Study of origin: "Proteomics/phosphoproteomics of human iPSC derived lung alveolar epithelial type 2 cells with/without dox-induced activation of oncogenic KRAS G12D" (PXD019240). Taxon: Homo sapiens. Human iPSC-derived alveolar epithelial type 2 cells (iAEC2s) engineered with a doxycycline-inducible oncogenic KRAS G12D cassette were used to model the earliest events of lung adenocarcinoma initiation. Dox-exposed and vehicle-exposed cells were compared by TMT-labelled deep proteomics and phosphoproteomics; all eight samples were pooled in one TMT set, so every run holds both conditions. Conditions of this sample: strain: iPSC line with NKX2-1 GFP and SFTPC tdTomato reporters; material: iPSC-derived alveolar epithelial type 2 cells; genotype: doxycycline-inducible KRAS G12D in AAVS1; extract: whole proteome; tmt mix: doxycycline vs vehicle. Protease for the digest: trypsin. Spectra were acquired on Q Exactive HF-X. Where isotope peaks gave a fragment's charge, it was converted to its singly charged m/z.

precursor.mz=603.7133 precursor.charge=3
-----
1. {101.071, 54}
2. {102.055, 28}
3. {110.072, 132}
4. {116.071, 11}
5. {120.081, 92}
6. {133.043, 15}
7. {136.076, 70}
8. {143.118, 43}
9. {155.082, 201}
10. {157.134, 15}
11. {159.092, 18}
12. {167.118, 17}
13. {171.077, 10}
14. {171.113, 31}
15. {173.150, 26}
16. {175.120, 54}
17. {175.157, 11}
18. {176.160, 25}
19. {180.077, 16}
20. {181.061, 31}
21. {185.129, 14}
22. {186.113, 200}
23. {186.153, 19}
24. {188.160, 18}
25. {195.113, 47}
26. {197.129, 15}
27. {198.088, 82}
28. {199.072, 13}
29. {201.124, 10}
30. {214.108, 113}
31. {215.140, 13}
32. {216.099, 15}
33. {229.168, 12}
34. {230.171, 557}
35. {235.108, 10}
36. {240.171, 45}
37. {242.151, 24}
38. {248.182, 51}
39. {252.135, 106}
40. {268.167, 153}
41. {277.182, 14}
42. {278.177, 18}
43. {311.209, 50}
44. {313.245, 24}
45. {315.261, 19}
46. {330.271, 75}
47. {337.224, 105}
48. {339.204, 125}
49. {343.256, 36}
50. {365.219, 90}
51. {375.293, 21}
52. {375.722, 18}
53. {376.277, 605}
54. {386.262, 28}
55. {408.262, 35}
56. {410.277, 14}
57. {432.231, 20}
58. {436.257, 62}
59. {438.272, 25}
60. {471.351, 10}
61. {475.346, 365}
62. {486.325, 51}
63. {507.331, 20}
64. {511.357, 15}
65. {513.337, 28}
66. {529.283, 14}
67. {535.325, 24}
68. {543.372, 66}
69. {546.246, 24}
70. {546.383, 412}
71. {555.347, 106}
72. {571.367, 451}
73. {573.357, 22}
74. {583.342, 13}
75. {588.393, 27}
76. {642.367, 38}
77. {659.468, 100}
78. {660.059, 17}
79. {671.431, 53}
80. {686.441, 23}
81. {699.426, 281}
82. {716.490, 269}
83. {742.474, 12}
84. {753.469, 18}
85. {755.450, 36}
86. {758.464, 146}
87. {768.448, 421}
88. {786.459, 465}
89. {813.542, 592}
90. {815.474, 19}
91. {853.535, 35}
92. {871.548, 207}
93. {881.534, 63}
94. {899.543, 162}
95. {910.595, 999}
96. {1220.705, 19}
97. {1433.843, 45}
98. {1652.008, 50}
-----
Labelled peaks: 376.277 y1, 475.346 y2, 546.383 y3, 659.468 y4, 716.490 y5, 813.542 y6, 910.595 y7, 343.256 b1, 571.367 b2, 699.426 b3, 786.459 b4, 899.543 b5, 277.182 b2-18(2+), 768.448 b4-18, 881.534 b5-18, 315.261 a1, 543.372 a2, 671.431 a3, 758.464 a4, 871.548 a5, 143.118 internal-GL-28, 155.082 internal-PG, 157.134 internal-LA-28, 167.118 internal-PP-28, 171.113 internal-GL, 185.129 internal-LA, 195.113 internal-PP, 198.088 internal-QS-18, 201.124 internal-SL, 216.099 internal-QS, 242.151 internal-GLA, 252.135 internal-PPG, 268.167 internal-PGL, 339.204 internal-PGLA, 365.219 internal-LPPG, 436.257 internal-PPGLA, 438.272 internal-PGLAV, 535.325 internal-PPGLAV, 101.071 imm Q, 230.171 whole tag
Best match: [TMT6plex]-LK[Succinyl]QSLPPGLAVK[TMT6plex] - highly likely
PTMs: a TMT 6/10/11-plex tag on the N-terminus, succinylation on K2 and a TMT 6/10/11-plex tag on K12 | Theoretical neutral mass: 1808.1177 Da | Precursor mass error: +0.2 ppm | Intensity explained: 78% | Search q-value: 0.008 | Observed mass: 1808.118 Da